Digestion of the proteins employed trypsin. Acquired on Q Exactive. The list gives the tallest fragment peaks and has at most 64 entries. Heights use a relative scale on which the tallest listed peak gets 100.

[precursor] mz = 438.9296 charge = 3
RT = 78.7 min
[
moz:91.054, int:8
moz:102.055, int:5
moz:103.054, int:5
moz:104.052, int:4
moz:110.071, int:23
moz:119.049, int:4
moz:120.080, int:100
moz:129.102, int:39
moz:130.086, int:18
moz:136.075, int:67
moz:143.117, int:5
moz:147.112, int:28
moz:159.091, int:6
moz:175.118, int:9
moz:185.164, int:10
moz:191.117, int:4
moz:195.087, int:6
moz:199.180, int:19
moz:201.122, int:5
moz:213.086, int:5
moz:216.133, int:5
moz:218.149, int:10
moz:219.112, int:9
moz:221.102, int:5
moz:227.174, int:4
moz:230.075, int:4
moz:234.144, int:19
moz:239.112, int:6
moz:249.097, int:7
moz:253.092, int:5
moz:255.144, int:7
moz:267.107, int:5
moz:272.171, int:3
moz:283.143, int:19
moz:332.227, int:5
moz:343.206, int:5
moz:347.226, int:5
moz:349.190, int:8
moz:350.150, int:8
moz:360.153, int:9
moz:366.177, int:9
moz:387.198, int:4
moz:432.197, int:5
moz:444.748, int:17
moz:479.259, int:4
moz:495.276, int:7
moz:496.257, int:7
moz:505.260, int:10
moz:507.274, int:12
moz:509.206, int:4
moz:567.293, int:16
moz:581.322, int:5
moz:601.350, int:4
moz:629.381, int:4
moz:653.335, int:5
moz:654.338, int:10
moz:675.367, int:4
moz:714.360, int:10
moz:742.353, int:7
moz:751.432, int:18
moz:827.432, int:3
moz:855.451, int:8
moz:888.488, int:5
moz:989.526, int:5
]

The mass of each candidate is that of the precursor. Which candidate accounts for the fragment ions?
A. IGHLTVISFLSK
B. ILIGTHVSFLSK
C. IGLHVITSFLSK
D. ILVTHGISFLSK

The answer is ILVTHGISFLSK, option D. Matching the b and y ions to the spectrum gives 5 for A, 6 for B, 5 for C and 11 for D.

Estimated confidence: near certain
Peak annotations: immonium F (120.080), y1-H2O (129.102), y1 (147.112), immonium H (110.071), y2 (234.144), a2 (199.180), y1-NH3 (130.086), y7 (751.432), y8++ (444.748), y9++ (495.276), int TH (239.112), int HG (195.087), y2-H2O (216.133), int VT (201.122), y9 (989.526), y8 (888.488), y5 (581.322), int TH-H2O (221.102), y3 (347.226), b2 (227.174), y11++ (601.350)